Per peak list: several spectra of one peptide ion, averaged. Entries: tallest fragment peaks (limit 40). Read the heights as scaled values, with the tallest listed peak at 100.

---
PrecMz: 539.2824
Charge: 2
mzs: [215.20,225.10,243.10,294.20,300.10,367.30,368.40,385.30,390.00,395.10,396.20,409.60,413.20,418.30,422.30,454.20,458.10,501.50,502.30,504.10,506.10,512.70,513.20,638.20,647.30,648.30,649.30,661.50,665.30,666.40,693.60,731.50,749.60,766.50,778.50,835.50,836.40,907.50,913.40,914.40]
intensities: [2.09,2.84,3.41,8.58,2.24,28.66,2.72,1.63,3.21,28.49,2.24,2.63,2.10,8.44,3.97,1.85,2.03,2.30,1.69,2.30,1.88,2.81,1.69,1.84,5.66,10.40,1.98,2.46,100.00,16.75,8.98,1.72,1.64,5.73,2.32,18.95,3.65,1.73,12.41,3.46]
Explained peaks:
294.20  y2
422.30  y3
665.30  y5
778.50  y6
835.50  y7
418.30  y7 2+
243.10  b2
300.10  b3
413.20  b4
647.30  y5-H2O
648.30  y5-NH3
225.10  b2-H2O
766.50  b7-H2O
913.40  b8-H2O
215.20  a2
649.30  y5-NH3 isotope
666.40  y5 isotope
836.40  y7 isotope
Ranked matches: {"ELGIENQFK": "99%"}
Modifications: none; Chemical formula: C48H76N12O16; Explained intensity: 66%; Cleavages seen: 5 of 8; Source protein: MYG1 protein C694.04c (SPAC694.04c, Q9P7T6); Protein positions: 236-244; Taxon: Schizosaccharomyces pombe; Residues the ladder does not order: E1-L2, E5-N6, F8-K9

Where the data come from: The sample was taken from Schizosaccharomyces pombe. The fragmentation method was CID. Fragment m/z values are accurate only to about 0.5.